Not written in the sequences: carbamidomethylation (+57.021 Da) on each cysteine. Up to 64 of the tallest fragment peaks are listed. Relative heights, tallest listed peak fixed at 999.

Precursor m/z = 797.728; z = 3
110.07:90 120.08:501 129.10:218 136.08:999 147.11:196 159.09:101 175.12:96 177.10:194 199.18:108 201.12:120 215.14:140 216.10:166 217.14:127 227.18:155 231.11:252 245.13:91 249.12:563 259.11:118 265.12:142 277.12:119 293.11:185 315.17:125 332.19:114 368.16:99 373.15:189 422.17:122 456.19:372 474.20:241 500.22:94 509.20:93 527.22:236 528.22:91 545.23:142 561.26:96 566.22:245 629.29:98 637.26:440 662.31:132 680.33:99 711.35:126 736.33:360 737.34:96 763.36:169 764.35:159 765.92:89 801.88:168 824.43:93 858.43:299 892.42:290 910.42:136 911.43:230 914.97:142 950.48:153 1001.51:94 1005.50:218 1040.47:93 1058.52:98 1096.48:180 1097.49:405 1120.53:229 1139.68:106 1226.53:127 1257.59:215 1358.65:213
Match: EFNTAIIMITHDLGVVAGSCDK
Assignment confidence: firm, 99%
Mods: only the fixed ones | Calculated monoisotopic mass: 2390.1610 Da | Share of listed intensity explained: 54% | Bond coverage: 16 of 21 | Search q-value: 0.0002 | Protein's organism: Vibrio cholerae
Assigned peaks: 147.11: y1+ | 422.17: y3+ | 509.20: y4+ | 566.22: y5+ | 637.26: y6+ | 736.33: y7+ | 892.42: y9+ | 1005.50: y10+ | 1120.53: y11+ | 1257.59: y12+ | 629.29: y12++ | 1358.65: y13+ | 801.88: y15++ | 858.43: y16++ | 914.97: y17++ | 950.48: y18++ | 277.12: b2+ | 129.10: y1-H2O+ | 259.11: b2-H2O+ | 373.15: b3-H2O+ | 474.20: b4-H2O+ | 545.23: b5-H2O+ | 249.12: a2+ | 199.18: internal II-CO | 215.14: internal IT | 216.10: internal NT | 217.14: internal IM-CO | 227.18: internal II | 245.13: internal IM | 315.17: internal VAGS | 110.07: Imm-H | 120.08: Imm-F

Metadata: Organism: Vibrio cholerae O1 biovar El Tor str. N16961. Sample details: strain: N16961; material: membrane fraction; fraction: gel band 10. Digestion enzyme: trypsin. Recorded on Orbitrap Fusion Lumos.